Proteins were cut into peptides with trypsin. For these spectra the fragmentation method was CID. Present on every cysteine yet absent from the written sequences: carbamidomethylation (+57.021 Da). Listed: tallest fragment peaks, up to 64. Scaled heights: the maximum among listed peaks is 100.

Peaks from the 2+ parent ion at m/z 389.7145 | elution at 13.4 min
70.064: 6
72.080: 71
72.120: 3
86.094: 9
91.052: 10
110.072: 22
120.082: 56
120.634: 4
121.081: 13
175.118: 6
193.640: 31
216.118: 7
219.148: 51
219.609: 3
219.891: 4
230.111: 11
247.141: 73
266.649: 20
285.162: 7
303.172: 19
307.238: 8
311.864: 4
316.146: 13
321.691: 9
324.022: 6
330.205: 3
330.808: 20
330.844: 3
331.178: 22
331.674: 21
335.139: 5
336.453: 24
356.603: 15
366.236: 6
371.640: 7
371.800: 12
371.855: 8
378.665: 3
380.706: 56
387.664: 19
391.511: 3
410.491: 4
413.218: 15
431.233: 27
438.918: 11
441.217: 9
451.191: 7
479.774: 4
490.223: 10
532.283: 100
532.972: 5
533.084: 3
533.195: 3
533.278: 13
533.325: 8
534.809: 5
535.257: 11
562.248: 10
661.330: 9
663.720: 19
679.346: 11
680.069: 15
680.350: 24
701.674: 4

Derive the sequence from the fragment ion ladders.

A precursor at m/z 389.7145 with charge 2+ means a neutral mass of 777.414 Da.

Starting from water plus a proton (19.018), the y series reads from the C-terminus:
y1 175.118: +156.100 = R
y ion 303.172: +128.054 = maybe Q, or A + G; order not shown
y ion 431.233: +128.061 = Q
y ion 532.283: +101.050 = T
y ion 679.346: +147.063 = F
Taking the last y ion from MH+ leaves 99.08 = V

Take a proton (1.007) as the start and read the b series from the N-terminus:
b2 247.141: +246.134 = maybe F + V; order not shown
b ion 533.278: +286.137 = a gap of unknown composition
Whole peptide (MH+, less water) minus the last b ion: 227.13 = maybe A + R, or L/I + N, or Q + V; order not shown

From b 533.278, y 303.172 and the neutral mass: 57.02 = G
From b 533.278, y 175.118 and the neutral mass: 71.03 = A

Peptide: VFTQGAR | calculated mass: 777.413 Da.

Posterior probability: 0.99
Matched peaks:
imm(V): 72.080
imm(F): 120.082
y1+: 175.118
y4++: 216.118
a2+: 219.148
internal TQ: 230.111
b2+: 247.141
y5++: 266.649
y3+: 303.172
y6-H2O++: 331.178
precursor-H2O++: 380.706
y4+: 431.233
y5+: 532.283
b5+: 533.278
y6-H2O+: 661.330
y6+: 679.346